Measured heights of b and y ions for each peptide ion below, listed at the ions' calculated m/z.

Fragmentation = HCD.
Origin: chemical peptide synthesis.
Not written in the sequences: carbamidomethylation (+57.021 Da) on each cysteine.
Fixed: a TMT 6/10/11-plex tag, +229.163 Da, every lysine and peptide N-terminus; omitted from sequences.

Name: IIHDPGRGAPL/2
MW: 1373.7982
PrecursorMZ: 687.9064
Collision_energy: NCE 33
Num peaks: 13
229.155 7 y2
343.254 18 b1
456.338 12 b2
509.803 2 b7++
573.833 3 b9++
593.397 4 b3
622.359 1 b10++
667.389 100 y7
708.424 74 b4
782.416 2 y8
919.474 4 y9
1032.558 5 y10
1146.658 1 b9

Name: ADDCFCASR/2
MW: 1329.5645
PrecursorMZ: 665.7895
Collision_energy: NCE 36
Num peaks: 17
175.119 55 y1
262.151 6 y2
301.207 16 b1
333.188 8 y3
416.234 43 b2
458.176 1 y7++
493.219 8 y4
531.261 79 b3
640.287 8 y5
691.292 53 b4
800.318 100 y6
838.360 37 b5
915.345 56 y7
998.391 29 b6
1030.372 25 y8
1069.428 20 b7
1156.460 25 b8

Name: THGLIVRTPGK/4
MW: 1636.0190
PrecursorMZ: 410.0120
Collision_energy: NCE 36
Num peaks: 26
234.642 87 b2++
263.153 48 b3++
265.679 9 y3++
316.202 2 y4++
319.695 13 b4++
331.218 35 b1
336.217 3 b7+++
376.237 5 b5++
376.276 13 y1
394.253 9 y5++
421.257 1 b10+++
425.771 1 b6++
433.297 22 y2
436.277 5 y10+++
443.787 59 y6++
468.277 15 b2
500.329 100 y7++
503.822 2 b7++
525.298 47 b3
530.350 45 y3
556.871 28 y8++
585.382 54 y9++
631.398 20 y4
638.382 15 b4
653.911 2 y10++
751.466 3 b5